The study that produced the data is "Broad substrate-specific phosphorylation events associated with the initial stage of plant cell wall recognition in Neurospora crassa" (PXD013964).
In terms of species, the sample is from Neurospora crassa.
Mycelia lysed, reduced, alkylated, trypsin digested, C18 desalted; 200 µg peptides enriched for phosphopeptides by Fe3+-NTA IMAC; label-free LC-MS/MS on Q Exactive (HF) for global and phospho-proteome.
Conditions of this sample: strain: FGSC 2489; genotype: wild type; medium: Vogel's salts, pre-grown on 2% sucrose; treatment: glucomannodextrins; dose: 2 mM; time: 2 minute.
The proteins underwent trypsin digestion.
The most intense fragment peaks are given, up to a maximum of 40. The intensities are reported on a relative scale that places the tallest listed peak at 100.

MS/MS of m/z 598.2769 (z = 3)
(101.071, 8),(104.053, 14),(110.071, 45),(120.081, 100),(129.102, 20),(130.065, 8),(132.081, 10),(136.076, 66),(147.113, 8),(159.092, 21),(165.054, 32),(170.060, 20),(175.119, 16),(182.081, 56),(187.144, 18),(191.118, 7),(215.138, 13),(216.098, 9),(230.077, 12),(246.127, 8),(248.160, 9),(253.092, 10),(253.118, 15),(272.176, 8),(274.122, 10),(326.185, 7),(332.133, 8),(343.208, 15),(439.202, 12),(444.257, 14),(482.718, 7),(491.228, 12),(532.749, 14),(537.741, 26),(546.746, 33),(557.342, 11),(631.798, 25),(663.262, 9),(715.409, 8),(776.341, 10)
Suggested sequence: HDWSHITSQIGMFAY
Estimated probability: 0.99
PTMs: none
Theoretical neutral mass: 1791.8039 Da
Error: +2.8 ppm
Explained intensity: 67%
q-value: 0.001
Taxon: Neurospora crassa
Observed mass: 1791.809 Da
Cleavage: one end was not made by the enzyme
Assignments:
120.08,imm(F)
136.08,imm(Y)
182.08,y1+
110.07,imm(H)
546.75,b9++
537.74,b9-H2O++
631.80,b11++
159.09,imm(W)
187.14,int(IT-CO)
253.12,y2+
104.05,imm(M)
215.14,int(IT)
439.20,b7++
253.09,b2+
776.34,b6+
216.10,int(SQ)
663.26,b5+
101.07,imm(Q)
332.13,b5++
482.72,b8++